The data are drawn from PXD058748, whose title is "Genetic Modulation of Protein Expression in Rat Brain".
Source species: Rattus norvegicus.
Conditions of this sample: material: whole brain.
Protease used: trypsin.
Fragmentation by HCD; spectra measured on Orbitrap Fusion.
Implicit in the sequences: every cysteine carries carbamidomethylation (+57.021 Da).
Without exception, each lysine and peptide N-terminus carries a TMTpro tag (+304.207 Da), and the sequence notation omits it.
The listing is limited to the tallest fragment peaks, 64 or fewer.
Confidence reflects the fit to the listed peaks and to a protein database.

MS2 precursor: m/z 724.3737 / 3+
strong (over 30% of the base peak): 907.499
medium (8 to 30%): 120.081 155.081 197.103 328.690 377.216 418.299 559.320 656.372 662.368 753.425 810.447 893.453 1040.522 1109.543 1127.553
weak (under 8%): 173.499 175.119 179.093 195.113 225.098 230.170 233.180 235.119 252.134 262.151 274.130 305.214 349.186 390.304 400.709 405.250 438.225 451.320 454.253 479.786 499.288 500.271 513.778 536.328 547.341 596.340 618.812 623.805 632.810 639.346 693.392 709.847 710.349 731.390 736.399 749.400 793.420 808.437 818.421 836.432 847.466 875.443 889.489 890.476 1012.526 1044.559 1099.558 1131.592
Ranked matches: {"IEDSSGFSHPGPPPLSSR": "99%"}
PTMs: only the fixed ones
Calculated mass: 2170.0979 Da
Precursor error: +0.6 ppm
Intensity explained: 90%
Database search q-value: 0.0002
Measured neutral mass: 2170.099 Da
Stretches of unproven order: P14-L15
Ion assignments: 175.119: y1 +R, 262.151: y2 +S, 349.186: y3 +S, 559.320: y5 +PL, 656.372: y6 +P, 328.690: y6++, 753.425: y7 +P, 377.216: y7++, 810.447: y8 +G, 907.499: y9 +P, 454.253: y9++, 1044.559: y10 +H, 1131.592: y11 +S, 418.299: b1 +I, 547.341: b2 +E, 662.368: b3 +D, 749.400: b4 +S, 836.432: b5 +S, 893.453: b6 +G, 1040.522: b7 +F, 1127.553: b8 +S, 632.810: b9++ +H, 709.847: b11++ +PG, 639.346: y6-NH3, 736.399: y7-NH3, 793.420: y8-NH3, 889.489: y9-H2O, 890.476: y9-NH3, 513.778: y10-H2O++, 731.390: b4-H2O, 818.421: b5-H2O, 875.443: b6-H2O, 1109.543: b8-H2O, 623.805: b9-H2O++, 390.304: a1, 808.437: a5, 1012.526: a7, 1099.558: a8, 155.081: internal PG, 195.113: internal PP, 197.103: internal SH-CO, 225.098: internal SH, 235.119: internal HP, 252.134: internal PGP, 405.250: internal PPPL, 120.081: Imm-F, 305.214: cleaved tag, 710.349: b11++ M+1